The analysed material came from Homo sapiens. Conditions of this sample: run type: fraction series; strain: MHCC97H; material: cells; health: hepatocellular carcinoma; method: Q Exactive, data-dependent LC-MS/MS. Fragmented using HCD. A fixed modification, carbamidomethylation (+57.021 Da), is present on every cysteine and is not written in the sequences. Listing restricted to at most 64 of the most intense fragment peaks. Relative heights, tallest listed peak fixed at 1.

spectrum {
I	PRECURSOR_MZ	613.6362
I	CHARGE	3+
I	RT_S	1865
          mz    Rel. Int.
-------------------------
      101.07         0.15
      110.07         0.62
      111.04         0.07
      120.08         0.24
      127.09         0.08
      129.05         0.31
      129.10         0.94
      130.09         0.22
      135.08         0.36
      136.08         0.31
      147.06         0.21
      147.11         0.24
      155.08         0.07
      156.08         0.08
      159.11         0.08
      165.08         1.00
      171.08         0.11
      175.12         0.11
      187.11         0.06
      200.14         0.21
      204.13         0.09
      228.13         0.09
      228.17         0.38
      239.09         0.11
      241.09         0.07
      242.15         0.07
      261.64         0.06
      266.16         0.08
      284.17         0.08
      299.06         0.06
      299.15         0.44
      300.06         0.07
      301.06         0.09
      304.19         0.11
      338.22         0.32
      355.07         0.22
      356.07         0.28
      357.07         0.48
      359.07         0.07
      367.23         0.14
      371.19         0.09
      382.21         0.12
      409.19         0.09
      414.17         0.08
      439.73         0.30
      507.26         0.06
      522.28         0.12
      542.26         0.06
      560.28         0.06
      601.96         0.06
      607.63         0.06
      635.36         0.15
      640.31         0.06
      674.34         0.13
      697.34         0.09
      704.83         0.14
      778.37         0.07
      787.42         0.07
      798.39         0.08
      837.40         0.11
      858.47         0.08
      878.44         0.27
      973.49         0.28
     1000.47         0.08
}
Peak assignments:
mz,ion
129.10,y1-H2O
110.07,imm H
136.08,imm Y
439.73,b7²⁺
878.44,b7
120.08,imm F
147.11,y1
130.09,y1-NH3
101.07,imm Q
635.36,b5
704.83,b11²⁺
522.28,b4
382.21,b6²⁺
697.34,y5
409.19,b3
266.16,y2-H2O
798.39,y6
284.17,y2
414.17,internal-HEF
778.37,b12²⁺
607.63,prec-H2O³⁺
560.28,y4
261.64,b4²⁺
640.31,b10²⁺
Call: HRDILQDYTHEFHK 0.99
Molecular formula: C82H119N25O24 | Theoretical neutral mass: 1837.8860 Da | Precursor mass error: +0.4 ppm | Share of listed intensity explained: 40% | Bond coverage: 11 of 13 | From protein: Golgi SNAP receptor complex member 1 (GOSR1, O95249) | Position in protein: 111-124 | Species: Homo sapiens